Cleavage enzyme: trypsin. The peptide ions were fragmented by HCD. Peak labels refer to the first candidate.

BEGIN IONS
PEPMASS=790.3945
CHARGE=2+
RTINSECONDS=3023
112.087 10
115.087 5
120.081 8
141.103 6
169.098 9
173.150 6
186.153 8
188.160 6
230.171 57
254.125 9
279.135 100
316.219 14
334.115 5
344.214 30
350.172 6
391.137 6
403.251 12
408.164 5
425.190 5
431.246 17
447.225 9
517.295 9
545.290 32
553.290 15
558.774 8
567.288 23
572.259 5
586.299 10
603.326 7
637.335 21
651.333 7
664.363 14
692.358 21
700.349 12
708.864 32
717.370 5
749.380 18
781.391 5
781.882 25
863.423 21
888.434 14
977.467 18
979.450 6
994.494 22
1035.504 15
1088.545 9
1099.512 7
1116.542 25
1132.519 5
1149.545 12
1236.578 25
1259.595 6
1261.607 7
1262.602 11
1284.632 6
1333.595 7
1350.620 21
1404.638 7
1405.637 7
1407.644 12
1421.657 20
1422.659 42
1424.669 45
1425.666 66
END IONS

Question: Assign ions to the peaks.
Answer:
112.09  immonium R-NH3
120.08  immonium F
141.10  internal-PA-CO
169.10  internal-PA
230.17  cleaved tag
279.14  y2
316.22  a1
344.21  b1
350.17  y3
403.25  a2
431.25  b2
447.23  y4
517.30  a3
545.29  b3
558.77  b8-NH3²⁺
567.29  b8²⁺
586.30  y5-NH3
603.33  y5
651.33  b10²⁺
664.36  a4
692.36  b4
700.35  y6-NH3
717.37  y6
749.38  b5
781.39  p-H2O²⁺
781.88  p-NH3²⁺
863.42  b6
888.43  y8
977.47  b7
1035.50  y9
1116.54  b8-NH3
1132.52  y10-NH3
1149.55  y10
1236.58  y11
1284.63  b10-NH3

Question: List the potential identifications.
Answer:
  (tmt)-NSNFGNNRPAPY	firm

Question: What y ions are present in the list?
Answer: y2, y3, y4, y5, y6, y8, y9, y10 and y11.

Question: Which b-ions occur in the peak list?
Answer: b1, b2, b3, b4, b5, b6, b7, b8 and b10.

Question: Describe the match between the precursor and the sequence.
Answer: Computed m/z 790.3944, giving +0.2 ppm error.

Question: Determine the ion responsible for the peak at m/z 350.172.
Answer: The ion at m/z 350.172 is y3, corresponding to the last 3 residues (APY), charge 1+.